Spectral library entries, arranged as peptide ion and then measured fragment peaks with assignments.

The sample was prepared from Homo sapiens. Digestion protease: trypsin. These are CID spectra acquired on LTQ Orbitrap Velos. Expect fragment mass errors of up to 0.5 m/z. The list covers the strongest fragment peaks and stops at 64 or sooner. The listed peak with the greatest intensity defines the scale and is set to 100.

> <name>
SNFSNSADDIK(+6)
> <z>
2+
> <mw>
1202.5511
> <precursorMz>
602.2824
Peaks
202.17/9% [b2] 256.30/9% 314.36/5% 319.33/8%
342.39/5% 347.39/6% 349.35/10% [b3] 381.45/7% [y3]
387.43/7% 399.34/7% 418.33/5% [b4-H2O] 427.40/5%
436.37/6% [b4] 476.34/17% 496.48/8% [y4] 501.71/12%
517.42/17% 533.58/9% 538.43/9% 544.39/5%
557.00/6% 557.62/10% 566.39/9% 567.42/13% [y5]
570.62/5% 575.71/13% 577.35/9% 579.60/7%
580.61/8% 581.54/51% 582.42/12% 583.53/16%
584.57/41% 585.48/20% 589.46/12% 591.15/6%
592.66/30% 593.62/100% [parent-H2O^2+] 594.36/17% 631.09/74%
654.47/15% [y6] 660.48/17% 676.44/8% 695.11/14%
711.49/5% 728.52/8% 744.68/12% 768.55/16% [y7]
770.92/20% 788.56/15% 805.46/15% [b8-H2O] 835.42/10%
855.56/37% [y8] 856.57/11% [y8 13C] 859.62/10% 934.53/18%
935.53/6% 938.40/8% [b9] 988.62/10% 1002.62/30% [y9]
1003.61/13% [y9 13C] 1033.54/19% [b10-H2O] 1034.55/11% 1051.55/8% [b10]
Est. probability: 0.99

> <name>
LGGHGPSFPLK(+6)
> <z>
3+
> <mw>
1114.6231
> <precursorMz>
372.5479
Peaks
153.25/1% 187.25/2% 196.79/2% 215.20/3%
246.41/1% 286.31/1% 298.60/2% 309.57/1%
312.98/5% 337.40/1% 344.38/1% 347.95/1%
350.79/1% 354.54/5% 355.55/4% 356.31/24%
357.07/1% 358.09/2% 360.27/1% 361.07/3%
363.28/20% [y3] 364.01/8% 365.31/2% 365.96/2%
366.73/10% [parent-H2O^3+] 401.47/1% 411.85/2% 412.57/13%
416.79/1% 420.28/2% 421.14/1% 426.01/4% [b9^2+]
444.81/3% [y8^2+] 445.53/2% 451.09/2% 456.10/2%
458.50/3% 461.66/1% 468.57/2% 473.49/11% [y9^2+ or b10-H2O^2+]
479.90/1% 480.60/6% 482.54/2% 484.57/2%
491.58/1% 492.77/5% 493.42/3% 500.20/3%
501.97/100% [y10^2+] 502.86/2% 514.47/1% 516.40/1%
528.39/5% 529.39/2% 571.50/2% 597.44/1%
629.50/3% 630.46/1% 751.59/1%
Est. probability: 0.99

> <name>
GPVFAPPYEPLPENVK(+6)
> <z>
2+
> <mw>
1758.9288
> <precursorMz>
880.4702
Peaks
325.30/2% 373.36/2% 399.37/3% 401.39/2%
427.34/4% 444.34/8% [a5] 445.39/2% 454.35/3% [b5-H2O]
472.32/19% [b5] 473.31/4% [b5 13C] 569.35/2% [b6] 592.39/6% [y5]
643.62/1% 645.07/58% [y11^2+] 680.62/5% [y12^2+] 715.67/1%
742.98/1% 750.10/1% 754.10/4% [y13^2+] 763.12/1%
802.58/9% [y7] 803.58/3% 829.53/2% 862.68/1%
870.89/1% 871.71/1% 931.69/2% [y8] 958.54/7% [b9]
959.53/3% [b9 13C] 990.25/3% 990.97/1% 1168.60/6% [b11]
1169.68/4% [b11 13C] 1191.63/6% [y10] 1192.64/3% [y10 13C] 1270.65/1%
1271.64/1% 1285.70/1% 1286.69/1% 1287.81/5%
1288.67/100% [y11] 1289.64/48% [y11 13C] 1290.44/1% 1359.72/9% [y12]
1360.69/4% [y12 13C] 1506.77/2% 1507.78/1% 1607.79/1%
1608.76/1%
Est. probability: 0.99

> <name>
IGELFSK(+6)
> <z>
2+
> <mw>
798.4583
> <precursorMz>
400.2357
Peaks
171.18/17% [b2] 173.21/44% 185.19/9% 199.25/7%
201.20/30% 219.24/7% 227.35/7% 284.36/7%
299.62/6% 300.38/15% [b3] 311.41/8% 314.51/7%
338.52/10% 339.42/14% 343.59/6% 348.57/10%
354.14/6% 355.63/7% 364.30/55% 364.90/17%
367.54/6% 368.50/20% 369.55/7% 378.37/7%
379.12/8% 381.27/7% 382.41/22% 385.47/10%
387.60/27% 388.49/9% 389.57/6% 390.71/46%
391.48/59% [parent-H2O^2+] 393.68/34% 394.52/15% 433.70/7%
443.50/7% 451.38/11% 457.56/11% 460.39/30%
461.43/16% 465.58/11% 486.50/7% 490.50/24%
500.41/22% [y4] 512.43/6% 514.60/6% 521.39/9%
538.39/11% 542.36/6% [b5-H2O] 550.40/7% 551.37/9%
571.39/8% 573.43/7% 585.45/8% 586.46/6%
597.56/6% 598.49/85% 599.47/67% 629.47/50% [y5]
630.47/27% [y5 13C] 685.71/10% 686.52/100% [y6] 687.55/8% [y6 13C]
Est. probability: 0.95